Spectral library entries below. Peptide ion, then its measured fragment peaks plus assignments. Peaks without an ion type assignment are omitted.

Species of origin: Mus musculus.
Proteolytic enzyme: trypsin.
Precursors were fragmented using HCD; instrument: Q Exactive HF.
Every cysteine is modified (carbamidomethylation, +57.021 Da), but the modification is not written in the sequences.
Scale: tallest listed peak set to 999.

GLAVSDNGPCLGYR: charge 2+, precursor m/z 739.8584
	136.076 [67] "Y immonium"
	143.118 [984] "a2"
	158.093 [38] "y1-17"
	171.113 [863] "b2"
	175.119 [191] "y1"
	185.129 [43] "LA internal"
	187.108 [47] "VS internal"
	242.150 [961] "b3"
	258.145 [105] "AVS internal"
	313.223 [97] "a4"
	338.182 [67] "y2"
	341.218 [43] "b4"
	395.204 [342] "y3"
	508.288 [138] "y4"
	668.320 [46] "y5"
	765.372 [351] "y6"
	805.368 [44] "y7-17"
	822.394 [469] "y7"
	919.411 [96] "y8-17"
	936.437 [617] "y8"
	1034.438 [54] "y9-17"
	1051.464 [259] "y9"
	1120.485 [60] "y10-18"
	1121.472 [152] "y10-17"
	1138.495 [999] "y10"
	1237.564 [167] "y11"
	1308.601 [74] "y12"
Certainty: confident